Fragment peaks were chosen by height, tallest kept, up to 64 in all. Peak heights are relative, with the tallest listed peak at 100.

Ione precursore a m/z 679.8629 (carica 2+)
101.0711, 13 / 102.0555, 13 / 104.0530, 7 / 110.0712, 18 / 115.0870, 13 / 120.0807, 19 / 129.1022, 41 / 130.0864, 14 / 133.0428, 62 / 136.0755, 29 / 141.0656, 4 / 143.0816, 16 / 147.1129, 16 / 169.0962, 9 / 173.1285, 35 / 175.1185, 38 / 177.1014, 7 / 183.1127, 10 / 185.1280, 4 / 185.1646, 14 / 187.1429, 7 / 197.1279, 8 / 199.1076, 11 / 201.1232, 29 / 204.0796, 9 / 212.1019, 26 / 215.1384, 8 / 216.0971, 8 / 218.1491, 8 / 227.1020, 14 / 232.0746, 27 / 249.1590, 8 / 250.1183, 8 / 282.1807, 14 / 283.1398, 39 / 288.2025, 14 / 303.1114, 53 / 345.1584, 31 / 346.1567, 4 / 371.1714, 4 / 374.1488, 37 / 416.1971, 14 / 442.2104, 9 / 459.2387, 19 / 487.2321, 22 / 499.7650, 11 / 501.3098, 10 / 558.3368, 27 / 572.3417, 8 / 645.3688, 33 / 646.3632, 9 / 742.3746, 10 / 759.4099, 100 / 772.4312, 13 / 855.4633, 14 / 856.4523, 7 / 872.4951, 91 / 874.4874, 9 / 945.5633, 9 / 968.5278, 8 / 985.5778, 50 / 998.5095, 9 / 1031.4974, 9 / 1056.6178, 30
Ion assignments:
175.1185: y1 +R
288.2025: y2 +I
501.3098: y5 +GGV
558.3368: y6 +G
645.3688: y7 +S
759.4099: y8 +N
872.4951: y9 +L
985.5778: y10 +L
1056.6178: y11 +A
143.0816: b2 +AA
303.1114: b3 +C[+57.0215]
374.1488: b4 +A
487.2321: b5 +L
855.4633: y9-NH3
115.0870: a2
346.1567: a4
459.2387: a5
185.1280: internal AL
204.0796: internal AC[+57.0215]-CO
232.0746: internal AC[+57.0215]
345.1584: internal C[+57.0215]AL
416.1971: internal AC[+57.0215]AL
133.0428: imm(C(cam))
Suggested sequence: AAC[+57.0215]ALLNSGGGVIR
Confidence: near certain, 99%
PTMs: carbamidomethylation on C3
Elemental formula: C56H99N19O18S
Share of listed intensity explained: 57%
Backbone bonds with an ion: 10 of 13
Protein: Schlafen family member 11 (SLFN11, Q7Z7L1)
Location: 49-62
Taxon: Homo sapiens

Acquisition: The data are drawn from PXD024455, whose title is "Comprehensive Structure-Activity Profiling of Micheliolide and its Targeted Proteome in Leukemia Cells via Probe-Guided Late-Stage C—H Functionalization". The material is from Homo sapiens. Recorded for this sample: strain: M9-ENL1; material: cell lysate; extract: neutravidin pull-down with biotinylated micheliolide probe. Proteins were proteolysed with trypsin. Spectra were acquired by HCD fragmentation; the instrument was Q Exactive Plus.